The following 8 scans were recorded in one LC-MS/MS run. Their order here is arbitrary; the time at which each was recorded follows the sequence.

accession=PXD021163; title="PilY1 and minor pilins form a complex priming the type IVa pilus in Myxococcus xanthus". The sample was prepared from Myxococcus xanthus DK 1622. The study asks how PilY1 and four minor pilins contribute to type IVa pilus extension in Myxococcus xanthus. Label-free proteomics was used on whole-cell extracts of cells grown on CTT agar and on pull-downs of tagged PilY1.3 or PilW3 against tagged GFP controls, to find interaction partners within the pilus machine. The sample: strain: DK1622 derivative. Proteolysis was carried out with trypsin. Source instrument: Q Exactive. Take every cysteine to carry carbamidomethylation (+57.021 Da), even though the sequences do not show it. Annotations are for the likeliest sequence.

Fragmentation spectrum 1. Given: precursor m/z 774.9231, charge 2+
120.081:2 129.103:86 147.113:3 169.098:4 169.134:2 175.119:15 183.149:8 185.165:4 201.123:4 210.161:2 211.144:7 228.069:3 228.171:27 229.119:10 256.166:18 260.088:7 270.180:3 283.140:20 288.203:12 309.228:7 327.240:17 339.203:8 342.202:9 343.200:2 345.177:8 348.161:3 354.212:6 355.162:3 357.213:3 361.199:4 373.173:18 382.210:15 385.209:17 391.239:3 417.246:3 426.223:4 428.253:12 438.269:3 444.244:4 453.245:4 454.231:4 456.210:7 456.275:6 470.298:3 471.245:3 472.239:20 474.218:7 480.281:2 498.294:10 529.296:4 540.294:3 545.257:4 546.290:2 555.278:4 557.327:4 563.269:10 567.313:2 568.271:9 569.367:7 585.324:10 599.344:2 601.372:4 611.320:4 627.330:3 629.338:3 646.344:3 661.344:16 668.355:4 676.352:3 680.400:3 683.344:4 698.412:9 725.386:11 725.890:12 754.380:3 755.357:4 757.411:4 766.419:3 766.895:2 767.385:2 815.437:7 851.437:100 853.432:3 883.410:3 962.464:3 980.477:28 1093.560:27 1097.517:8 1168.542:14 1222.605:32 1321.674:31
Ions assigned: 175.119: y1; 288.203: y2; 417.246: y3; 546.290: y4; 683.344: y5; 754.380: y6; 851.437: y7; 426.223: y7²⁺; 980.477: y8; 1093.560: y9; 1222.605: y10; 1321.674: y11; 661.344: y11²⁺; 725.386: y12²⁺; 228.171: b2; 327.240: b3; 569.367: b5; 698.412: b6; 962.464: y8-H2O; 210.161: b2-H2O; 211.144: b2-NH3; 309.228: b3-H2O; 438.269: b4-H2O; 680.400: b6-H2O; 169.098: internal-PA; 201.123: internal-VE-CO; 229.119: internal-VE; 339.203: internal-KVE-H2O; 342.202: internal-VEL; 357.213: internal-KVE; 470.298: internal-KVEL; 471.245: internal-VELE; 725.890: y12²⁺+i
Potential peptides:
1. VKVELEPAHEELR, very strong
Retention time: 33.1 min

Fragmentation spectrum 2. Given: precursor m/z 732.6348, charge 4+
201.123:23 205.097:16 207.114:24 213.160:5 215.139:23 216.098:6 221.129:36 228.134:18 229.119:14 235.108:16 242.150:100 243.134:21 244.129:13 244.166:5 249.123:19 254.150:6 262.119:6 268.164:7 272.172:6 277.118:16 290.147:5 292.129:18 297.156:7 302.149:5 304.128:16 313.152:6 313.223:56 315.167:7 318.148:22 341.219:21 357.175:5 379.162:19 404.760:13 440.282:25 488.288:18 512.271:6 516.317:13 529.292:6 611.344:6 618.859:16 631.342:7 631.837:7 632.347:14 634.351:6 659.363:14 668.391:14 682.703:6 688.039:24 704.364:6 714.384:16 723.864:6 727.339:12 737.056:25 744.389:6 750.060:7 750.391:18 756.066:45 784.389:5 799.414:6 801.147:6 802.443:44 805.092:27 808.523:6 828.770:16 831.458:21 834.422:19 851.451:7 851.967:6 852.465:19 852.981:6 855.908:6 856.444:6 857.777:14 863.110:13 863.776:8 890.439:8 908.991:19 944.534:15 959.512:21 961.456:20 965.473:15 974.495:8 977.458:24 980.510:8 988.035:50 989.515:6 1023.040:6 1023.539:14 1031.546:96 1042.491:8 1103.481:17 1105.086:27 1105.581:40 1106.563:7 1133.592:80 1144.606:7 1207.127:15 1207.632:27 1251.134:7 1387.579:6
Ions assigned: 272.172: y2; 808.523: y7; 404.760: y7²⁺; 440.282: y8²⁺; 618.859: y11²⁺; 668.391: y12²⁺; 802.443: y14²⁺; 851.967: y15²⁺; 908.991: y16²⁺; 959.512: y17²⁺; 988.035: y18²⁺; 1031.546: y19²⁺; 688.039: y19³⁺; 1105.086: y20²⁺; 737.056: y20³⁺; 1133.592: y21²⁺; 756.066: y21³⁺; 1207.127: y22²⁺; 805.092: y22³⁺; 863.110: y24³⁺; 704.364: y27⁴⁺; 242.150: b3; 341.219: b4; 1023.040: y19-NH3²⁺; 313.223: a4; 201.123: internal-VE-CO; 205.097: internal-FG; 207.114: internal-SF-CO; 213.160: internal-VL; 216.098: internal-TN; 228.134: internal-AGV; 229.119: internal-VE; 235.108: internal-SF; 244.129: internal-GVS; 268.164: internal-APV; 292.129: internal-SFG; 297.156: internal-TNV-H2O; 315.167: internal-TNV; 379.162: internal-SSFG; 1023.539: y19-NH3²⁺+i; 1105.581: y20²⁺+i; 1207.632: y22²⁺+i
Potential peptides:
1. IAGVSSFGFSGTNVHMVVEEAPVLARPR, very strong
Retention time: 83.3 min

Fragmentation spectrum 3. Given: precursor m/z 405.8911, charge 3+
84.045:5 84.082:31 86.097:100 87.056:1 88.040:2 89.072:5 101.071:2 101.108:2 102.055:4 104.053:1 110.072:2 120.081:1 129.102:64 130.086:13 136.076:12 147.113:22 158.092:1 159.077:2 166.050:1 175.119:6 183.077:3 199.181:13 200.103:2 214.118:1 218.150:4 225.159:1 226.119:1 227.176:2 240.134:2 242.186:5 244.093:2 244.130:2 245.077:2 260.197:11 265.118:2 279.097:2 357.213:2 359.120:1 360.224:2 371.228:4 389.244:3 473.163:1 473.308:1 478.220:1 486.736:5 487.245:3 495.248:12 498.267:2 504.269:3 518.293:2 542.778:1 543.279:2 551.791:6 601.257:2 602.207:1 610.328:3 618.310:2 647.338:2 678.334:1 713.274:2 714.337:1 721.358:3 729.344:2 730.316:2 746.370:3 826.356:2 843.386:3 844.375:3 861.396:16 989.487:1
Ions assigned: 147.113: y1; 260.197: y2; 389.244: y3; 504.269: y4; 618.310: y5; 746.370: y6; 861.396: y7; 989.487: y8; 495.248: y8²⁺; 551.791: y9²⁺; 227.176: b2; 129.102: y1-H2O; 130.086: y1-NH3; 242.186: y2-H2O; 371.228: y3-H2O; 487.245: y4-NH3; 729.344: y6-NH3; 843.386: y7-H2O; 844.375: y7-NH3; 486.736: y8-NH3²⁺; 543.279: y9-NH3²⁺; 199.181: a2; 244.093: internal-DQ; 244.130: internal-KD; 245.077: internal-DE; 357.213: internal-LKD; 359.120: internal-NDE; 473.163: internal-DQND; 84.045: Imm-E-H2O; 84.082: Imm-K-NH3; 86.097: Imm-L/I; 87.056: Imm-N; 88.040: Imm-D; 101.071: Imm-Q; 101.108: Imm-K; 102.055: Imm-E
Potential peptides:
1. LLKDQNDEIK, very strong
Retention time: 15.4 min

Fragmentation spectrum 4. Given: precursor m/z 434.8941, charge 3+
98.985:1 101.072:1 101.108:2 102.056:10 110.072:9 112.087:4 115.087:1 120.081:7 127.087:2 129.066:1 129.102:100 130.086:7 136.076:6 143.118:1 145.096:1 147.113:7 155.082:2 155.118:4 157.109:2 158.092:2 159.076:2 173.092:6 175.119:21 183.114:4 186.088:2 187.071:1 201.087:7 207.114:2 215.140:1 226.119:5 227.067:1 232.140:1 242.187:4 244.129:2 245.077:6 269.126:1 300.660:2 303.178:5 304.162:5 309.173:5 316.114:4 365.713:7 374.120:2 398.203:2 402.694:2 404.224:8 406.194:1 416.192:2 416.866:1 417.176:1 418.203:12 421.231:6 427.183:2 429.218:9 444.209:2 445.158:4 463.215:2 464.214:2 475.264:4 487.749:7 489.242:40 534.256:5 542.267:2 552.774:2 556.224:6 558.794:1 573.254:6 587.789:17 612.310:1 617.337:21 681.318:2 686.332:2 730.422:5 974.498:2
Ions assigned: 175.119: y1; 304.162: y2; 418.203: y3; 489.242: y4; 617.337: y5; 309.173: y5²⁺; 730.422: y6; 365.713: y6²⁺; 974.498: y8; 487.749: y8²⁺; 587.789: y10²⁺; 444.209: b4; 573.254: b5; 686.332: b6; 157.109: y1-H2O; 158.092: y1-NH3; 300.660: y5-NH3²⁺; 421.231: y7-H2O²⁺; 183.114: b2-NH3; 427.183: b4-NH3; 556.224: b5-NH3; 101.108: a1; 429.218: precursor-NH3³⁺; 186.088: internal-AN; 227.067: internal-ED-H2O; 242.187: internal-LK; 245.077: internal-ED; 316.114: internal-AED; 374.120: internal-EDE; 445.158: internal-AEDE; 102.056: Imm-E; 112.087: Imm-R-NH3
Potential peptides:
1. KAEDELKANER, very strong
Likely interfering peptide: AERPASNTATAGR/3 at m/z 434.56, with 201.087: b2; 232.140: y2; 303.178: y3; 404.224: y4; 475.264: y5; 612.310: b6
Retention time: 7.4 min

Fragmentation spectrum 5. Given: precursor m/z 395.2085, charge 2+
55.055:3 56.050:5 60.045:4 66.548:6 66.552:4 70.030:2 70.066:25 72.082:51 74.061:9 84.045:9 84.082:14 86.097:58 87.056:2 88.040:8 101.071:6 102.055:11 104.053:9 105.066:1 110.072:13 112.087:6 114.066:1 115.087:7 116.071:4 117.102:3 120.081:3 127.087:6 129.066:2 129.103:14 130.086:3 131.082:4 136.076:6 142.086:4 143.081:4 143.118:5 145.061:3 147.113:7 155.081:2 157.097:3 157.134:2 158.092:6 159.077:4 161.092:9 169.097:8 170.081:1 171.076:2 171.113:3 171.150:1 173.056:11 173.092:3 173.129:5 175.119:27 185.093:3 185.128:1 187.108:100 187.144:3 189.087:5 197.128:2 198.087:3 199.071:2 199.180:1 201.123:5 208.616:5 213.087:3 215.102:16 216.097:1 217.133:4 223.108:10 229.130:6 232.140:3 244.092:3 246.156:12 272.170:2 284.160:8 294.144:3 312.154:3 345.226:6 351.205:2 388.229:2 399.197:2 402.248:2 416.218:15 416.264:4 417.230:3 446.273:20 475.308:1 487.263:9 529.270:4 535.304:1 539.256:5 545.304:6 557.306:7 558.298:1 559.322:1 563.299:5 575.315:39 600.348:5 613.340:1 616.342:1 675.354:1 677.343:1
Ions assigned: 175.119: y1; 246.156: y2; 345.226: y3; 446.273: y4; 575.315: y5; 215.102: b2; 158.092: y1-NH3; 229.130: y2-NH3; 557.306: y5-H2O; 88.040: a1; 187.108: a2; 72.082: Imm-V; 74.061: Imm-T; 84.045: Imm-E-H2O; 102.055: Imm-E; 112.087: Imm-R-NH3
Potential peptides:
1. DVETVAR, very strong
Retention time: 11.9 min

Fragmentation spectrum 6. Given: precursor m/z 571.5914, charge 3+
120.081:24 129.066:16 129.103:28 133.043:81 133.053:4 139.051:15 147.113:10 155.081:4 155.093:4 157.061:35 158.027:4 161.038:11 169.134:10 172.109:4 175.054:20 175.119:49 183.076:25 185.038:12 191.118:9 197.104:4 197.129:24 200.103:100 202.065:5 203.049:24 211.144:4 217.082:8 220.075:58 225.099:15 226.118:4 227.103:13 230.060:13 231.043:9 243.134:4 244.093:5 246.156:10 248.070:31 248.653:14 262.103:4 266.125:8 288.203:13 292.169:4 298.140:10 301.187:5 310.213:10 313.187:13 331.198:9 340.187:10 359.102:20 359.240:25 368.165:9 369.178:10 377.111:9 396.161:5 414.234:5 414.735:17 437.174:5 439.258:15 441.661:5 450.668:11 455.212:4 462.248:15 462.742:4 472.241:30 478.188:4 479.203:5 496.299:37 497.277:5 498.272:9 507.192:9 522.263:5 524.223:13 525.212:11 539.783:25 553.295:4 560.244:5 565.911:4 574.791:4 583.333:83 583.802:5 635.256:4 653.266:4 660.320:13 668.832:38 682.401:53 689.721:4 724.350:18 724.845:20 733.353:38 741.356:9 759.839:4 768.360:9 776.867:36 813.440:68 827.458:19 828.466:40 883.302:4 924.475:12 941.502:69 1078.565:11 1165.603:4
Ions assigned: 175.119: y1; 288.203: y2; 359.240: y3; 496.299: y4; 248.653: y4²⁺; 583.333: y5; 292.169: y5²⁺; 682.401: y6; 813.440: y7; 941.502: y8; 1078.565: y9; 539.783: y9²⁺; 668.832: y12²⁺; 733.353: y13²⁺; 776.867: y14²⁺; 248.070: b2; 377.111: b3; 450.668: b8²⁺; 924.475: y8-NH3; 462.248: y8-H2O²⁺; 462.742: y8-NH3²⁺; 574.791: y10-NH3²⁺; 660.320: y12-NH3²⁺; 724.350: y13-H2O²⁺; 724.845: y13-NH3²⁺; 768.360: y14-NH3²⁺; 230.060: b2-H2O; 359.102: b3-H2O; 883.302: b8-NH3; 441.661: b8-H2O²⁺; 133.043: a1; 220.075: a2; 565.911: precursor-NH3³⁺; 197.104: internal-SH-CO; 217.082: internal-SE; 225.099: internal-SH; 266.125: internal-HQ; 396.161: internal-GNSH
Potential peptides:
1. CSEGNSHQMVSHALR, very strong
Retention time: 14.3 min

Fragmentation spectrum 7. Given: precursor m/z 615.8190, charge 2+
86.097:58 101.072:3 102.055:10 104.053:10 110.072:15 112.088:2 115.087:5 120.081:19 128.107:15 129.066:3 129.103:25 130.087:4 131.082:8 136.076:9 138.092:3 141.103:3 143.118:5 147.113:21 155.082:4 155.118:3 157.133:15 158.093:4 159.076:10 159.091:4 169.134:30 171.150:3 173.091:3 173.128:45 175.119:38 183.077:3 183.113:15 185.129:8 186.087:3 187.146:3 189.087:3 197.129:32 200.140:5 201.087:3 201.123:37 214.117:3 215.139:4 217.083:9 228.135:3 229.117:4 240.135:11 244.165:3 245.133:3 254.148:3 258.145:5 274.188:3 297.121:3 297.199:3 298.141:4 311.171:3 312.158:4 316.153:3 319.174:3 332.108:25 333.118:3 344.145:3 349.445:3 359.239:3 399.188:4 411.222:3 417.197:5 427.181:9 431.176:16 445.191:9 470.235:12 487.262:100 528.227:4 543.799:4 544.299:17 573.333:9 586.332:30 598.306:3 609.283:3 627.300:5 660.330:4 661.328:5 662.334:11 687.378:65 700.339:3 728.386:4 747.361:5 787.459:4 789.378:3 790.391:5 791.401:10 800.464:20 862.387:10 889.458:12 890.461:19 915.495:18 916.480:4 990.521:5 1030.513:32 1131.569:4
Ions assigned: 175.119: y1; 319.174: y3; 487.262: y5; 586.332: y6; 687.378: y7; 800.464: y8; 915.495: y9; 1030.513: y10; 1131.569: y11; 201.123: b2; 316.153: b3; 431.176: b4; 158.093: y1-NH3; 470.235: y5-NH3; 183.113: b2-H2O; 298.141: b3-H2O; 627.300: b6-H2O; 173.128: a2; 101.072: internal-AG-CO; 129.066: internal-AG; 169.134: internal-VP-CO; 187.146: internal-LT-CO; 189.087: internal-TD-CO; 197.129: internal-VP; 215.139: internal-LT; 217.083: internal-TD; 229.117: internal-DL; 332.108: internal-TDD; 344.145: internal-DDL; 445.191: internal-TDDL; 86.097: Imm-L/I; 112.088: Imm-R-NH3
Potential peptides:
1. VTDDLTVPAGSR, very strong
Retention time: 32.3 min

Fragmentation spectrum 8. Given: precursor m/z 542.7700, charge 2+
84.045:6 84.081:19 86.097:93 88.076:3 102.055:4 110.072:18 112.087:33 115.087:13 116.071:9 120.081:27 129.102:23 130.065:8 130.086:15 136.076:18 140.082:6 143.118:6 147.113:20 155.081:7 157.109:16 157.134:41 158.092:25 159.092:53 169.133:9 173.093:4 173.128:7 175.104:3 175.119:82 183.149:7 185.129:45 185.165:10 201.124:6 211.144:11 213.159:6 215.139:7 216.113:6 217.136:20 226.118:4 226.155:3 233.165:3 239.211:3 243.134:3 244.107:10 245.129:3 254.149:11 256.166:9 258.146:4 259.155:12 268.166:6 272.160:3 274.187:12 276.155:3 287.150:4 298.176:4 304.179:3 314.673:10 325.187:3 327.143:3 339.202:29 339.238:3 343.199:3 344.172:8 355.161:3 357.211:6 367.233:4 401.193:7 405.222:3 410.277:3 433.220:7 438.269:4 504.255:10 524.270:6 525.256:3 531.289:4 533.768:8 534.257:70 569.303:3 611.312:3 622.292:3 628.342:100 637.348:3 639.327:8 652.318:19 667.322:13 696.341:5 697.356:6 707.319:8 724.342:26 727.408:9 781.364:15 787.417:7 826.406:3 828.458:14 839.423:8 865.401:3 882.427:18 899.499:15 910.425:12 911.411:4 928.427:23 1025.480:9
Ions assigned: 175.119: y1; 652.318: y5; 781.364: y6; 928.427: y7; 304.179: b2; 433.220: b3; 504.255: b4; 667.322: b5; 724.342: b6; 910.425: b7; 157.109: y1-H2O; 158.092: y1-NH3; 344.172: y2-NH3; 401.193: y3-NH3; 911.411: y7-NH3; 287.150: b2-NH3; 707.319: b6-NH3; 405.222: a3; 639.327: a5; 882.427: a7; 533.768: precursor-H2O²⁺; 534.257: precursor-NH3²⁺; 84.045: Imm-E-H2O; 102.055: Imm-E; 112.087: Imm-R-NH3; 120.081: Imm-F; 136.076: Imm-Y; 159.092: Imm-W
Potential peptides:
1. RFEAYGWR, very strong
Retention time: 35.8 min